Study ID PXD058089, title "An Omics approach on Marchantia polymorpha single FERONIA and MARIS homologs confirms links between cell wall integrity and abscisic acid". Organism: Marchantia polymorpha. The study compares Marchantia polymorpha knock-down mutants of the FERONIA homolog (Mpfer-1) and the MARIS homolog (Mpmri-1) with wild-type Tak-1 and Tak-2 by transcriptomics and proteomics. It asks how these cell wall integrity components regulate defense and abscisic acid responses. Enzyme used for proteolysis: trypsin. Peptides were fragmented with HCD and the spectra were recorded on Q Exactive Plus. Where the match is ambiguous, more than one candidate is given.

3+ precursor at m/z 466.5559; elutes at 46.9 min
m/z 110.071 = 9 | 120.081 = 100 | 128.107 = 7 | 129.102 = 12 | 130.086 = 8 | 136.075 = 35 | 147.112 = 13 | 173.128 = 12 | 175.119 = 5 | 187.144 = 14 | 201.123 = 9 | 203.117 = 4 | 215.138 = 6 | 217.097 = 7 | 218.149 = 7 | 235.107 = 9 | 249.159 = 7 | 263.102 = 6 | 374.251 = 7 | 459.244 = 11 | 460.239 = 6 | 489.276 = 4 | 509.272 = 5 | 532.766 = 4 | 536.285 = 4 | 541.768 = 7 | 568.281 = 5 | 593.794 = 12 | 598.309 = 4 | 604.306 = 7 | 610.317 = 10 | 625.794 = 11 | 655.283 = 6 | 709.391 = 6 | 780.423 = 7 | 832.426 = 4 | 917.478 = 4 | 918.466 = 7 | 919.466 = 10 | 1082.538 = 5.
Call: FDAM[+15.9949]HAVTGAYAK 0.99
Calculated monoisotopic mass: 1396.6445 Da
Precursor mass error: +1.0 ppm
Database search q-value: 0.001
Protein: Phosphoglucomutase 1, chloroplastic (PGM1, A0A2R6W0K6)
Location: 309-321
Residues whose order the peaks leave open: G9-Y11
What each peak is: imm. H at 110.071 | imm. F at 120.081 | y(1)-H2O at 129.102 | y(1)-NH3 at 130.086 | imm. Y at 136.075 | y(1) at 147.112 | y(2)-NH3 at 201.123 | y(2) at 218.149 | a(2) at 235.107 | b(2) at 263.102 | y(9)^2 at 459.244 | y(5) at 509.272 | y(10)^2 at 532.766 | y(11)-CH4SO^2 at 536.285 | y(11)^2 at 568.281 | y(12)-CH4SO^2 at 593.794 | y(6) at 610.317 | y(12)^2 at 625.794 | y(7) at 709.391 | y(8) at 780.423 | y(9) at 917.478